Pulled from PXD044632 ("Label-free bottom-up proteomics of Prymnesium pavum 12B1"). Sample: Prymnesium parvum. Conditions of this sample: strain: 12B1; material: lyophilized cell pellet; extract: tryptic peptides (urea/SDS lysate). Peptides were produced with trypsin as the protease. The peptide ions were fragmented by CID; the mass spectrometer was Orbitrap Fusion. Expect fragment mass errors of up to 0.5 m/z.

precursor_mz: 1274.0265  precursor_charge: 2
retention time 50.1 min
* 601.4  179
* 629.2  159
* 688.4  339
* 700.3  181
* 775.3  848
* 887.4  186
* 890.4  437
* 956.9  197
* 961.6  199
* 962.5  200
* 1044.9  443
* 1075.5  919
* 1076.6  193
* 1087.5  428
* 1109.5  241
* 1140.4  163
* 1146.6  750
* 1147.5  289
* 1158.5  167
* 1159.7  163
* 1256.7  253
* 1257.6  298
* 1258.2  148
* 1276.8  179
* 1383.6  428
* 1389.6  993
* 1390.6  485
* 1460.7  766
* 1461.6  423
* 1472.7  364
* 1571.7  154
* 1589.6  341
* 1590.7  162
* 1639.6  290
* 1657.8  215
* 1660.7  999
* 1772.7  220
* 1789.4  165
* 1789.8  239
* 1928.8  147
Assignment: EAEEPTTEAEANEANADSSEEAPR, probability 0.99
Precursor mass error: -5.6 ppm
Explained intensity: 89%
Bonds covered: 14 of 23
Protein's organism: Prymnesium parvum
Precursor neutral mass: 2546.038 Da
Stretches of unproven order: E1-E3, P5-T7, N12-E13, E20-R24
Fragment annotation: 601.4 y5; 688.4 y6; 775.3 y7; 890.4 y8; 961.6 y9; 1075.5 y10; 1146.6 y11; 1389.6 y13; 1460.7 y14; 1589.6 y15; 1660.7 y16; 1789.8 y17; 1044.9 y20^2; 1109.5 y21^2; 887.4 b8; 1087.5 b10; 1158.5 b11; 1472.7 b14; 1657.8 b16; 1772.7 b17; 1257.6 y12-18; 1571.7 y15-18; 1140.4 b11-18; 1383.6 b13-18; 1639.6 b16-18; 1928.8 b19-18; 629.2 a6 or y12-18^2; 1076.6 y10+i; 1147.5 y11+i; 1390.6 y13+i; 1461.6 y14+i; 1590.7 y15+i